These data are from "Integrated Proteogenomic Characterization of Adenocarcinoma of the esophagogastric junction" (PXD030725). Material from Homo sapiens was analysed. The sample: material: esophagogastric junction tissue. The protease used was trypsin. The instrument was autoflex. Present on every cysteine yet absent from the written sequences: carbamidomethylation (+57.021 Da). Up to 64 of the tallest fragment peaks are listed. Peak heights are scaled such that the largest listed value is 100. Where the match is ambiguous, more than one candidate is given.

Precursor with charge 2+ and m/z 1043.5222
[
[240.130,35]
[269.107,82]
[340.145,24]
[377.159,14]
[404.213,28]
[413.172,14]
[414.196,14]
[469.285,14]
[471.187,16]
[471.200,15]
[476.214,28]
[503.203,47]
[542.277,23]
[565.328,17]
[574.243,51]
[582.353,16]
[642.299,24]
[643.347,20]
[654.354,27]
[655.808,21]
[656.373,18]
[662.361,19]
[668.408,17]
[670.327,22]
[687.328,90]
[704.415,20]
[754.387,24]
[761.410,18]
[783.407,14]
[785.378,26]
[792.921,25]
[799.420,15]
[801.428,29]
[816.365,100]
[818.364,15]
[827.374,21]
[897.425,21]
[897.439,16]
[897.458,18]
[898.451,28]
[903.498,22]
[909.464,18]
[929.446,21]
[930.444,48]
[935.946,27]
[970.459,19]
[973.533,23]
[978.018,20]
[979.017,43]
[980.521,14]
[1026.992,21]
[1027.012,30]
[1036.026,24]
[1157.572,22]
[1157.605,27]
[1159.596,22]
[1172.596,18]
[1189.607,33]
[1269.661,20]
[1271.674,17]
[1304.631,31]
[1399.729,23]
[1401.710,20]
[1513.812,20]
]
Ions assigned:
  269.107 b2
  340.145 b3
  404.213 y4
  503.203 b4
  574.243 b5
  654.354 y6
  687.328 b6
  783.407 y14-H2O 2+
  816.365 b7
  897.439 y8
  909.464 y16 2+
  929.446 b8
  970.459 b17 2+
  978.018 y17 2+
  1157.605 y10
  1189.607 b10
  1304.631 b11
  1399.729 y12
Peptide: MHAYALELLFDQLHEGAK
P(correct): 99%
Formula: C95H144N24O27S
Explained intensity: 40%
Cleavages seen: 13 of 17
Source protein: Protein-L-isoaspartate(D-aspartate) O-methyltransferase (PCMT1, P22061)
Position in protein: 64-81
Organism: Homo sapiens
Order not shown by the fragments: L9-F10, L13-H14, E15-A17